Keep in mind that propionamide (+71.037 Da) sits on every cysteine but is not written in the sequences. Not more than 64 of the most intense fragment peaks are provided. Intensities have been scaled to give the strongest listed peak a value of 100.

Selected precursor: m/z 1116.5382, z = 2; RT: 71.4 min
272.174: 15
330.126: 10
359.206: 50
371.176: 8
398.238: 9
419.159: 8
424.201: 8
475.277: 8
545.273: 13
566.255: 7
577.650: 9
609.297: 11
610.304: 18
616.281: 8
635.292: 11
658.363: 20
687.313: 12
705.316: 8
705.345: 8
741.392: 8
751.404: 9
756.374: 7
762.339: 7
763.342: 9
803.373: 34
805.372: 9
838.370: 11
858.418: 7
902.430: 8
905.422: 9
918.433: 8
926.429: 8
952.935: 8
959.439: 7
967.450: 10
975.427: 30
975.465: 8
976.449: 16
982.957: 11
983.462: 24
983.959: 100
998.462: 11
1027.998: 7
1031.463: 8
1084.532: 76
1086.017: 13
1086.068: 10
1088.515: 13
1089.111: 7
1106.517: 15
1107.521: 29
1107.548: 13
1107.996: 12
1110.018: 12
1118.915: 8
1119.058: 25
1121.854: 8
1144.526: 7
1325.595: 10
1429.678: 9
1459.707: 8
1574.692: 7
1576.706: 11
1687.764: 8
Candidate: LGQM(ox)VIDEELLGDGHSYSPR
P(correct): 0.99
Molecular formula: C95H150N26O34S | Monoisotopic mass: 2231.0528 Da | Protein: Proteasome subunit beta type-4 (PSMB4, P28070) | Species: Homo sapiens | Neutral mass: 2231.062 Da | Residues the ladder does not order: L1-Q3, M4-V5, G12-D13, G14-H15, S16-Y17, P19-R20
Fragment matches:
y2+	272.174
y3+	359.206
b5+	545.273
y5+	609.297
b6+	658.363
b7-NH3+	756.374
y7+	803.373
b8+	902.430
y17++	967.450
y9+	975.427
b9+	1031.463
parent-CH4SO++	1084.532
y10+	1088.515
parent-H2O++	1107.521
b13+	1429.678
y13+	1459.707
y14+	1574.692
y15+	1687.764

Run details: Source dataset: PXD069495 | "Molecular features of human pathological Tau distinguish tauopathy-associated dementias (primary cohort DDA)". In terms of species, the sample is from Homo sapiens. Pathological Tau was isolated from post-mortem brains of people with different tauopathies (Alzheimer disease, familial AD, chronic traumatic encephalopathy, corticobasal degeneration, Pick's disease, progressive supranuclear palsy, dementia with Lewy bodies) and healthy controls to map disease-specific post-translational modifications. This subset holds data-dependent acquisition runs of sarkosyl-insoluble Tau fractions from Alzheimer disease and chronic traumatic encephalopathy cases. The proteins underwent trypsin digestion. For these measurements the instrument was timsTOF Pro.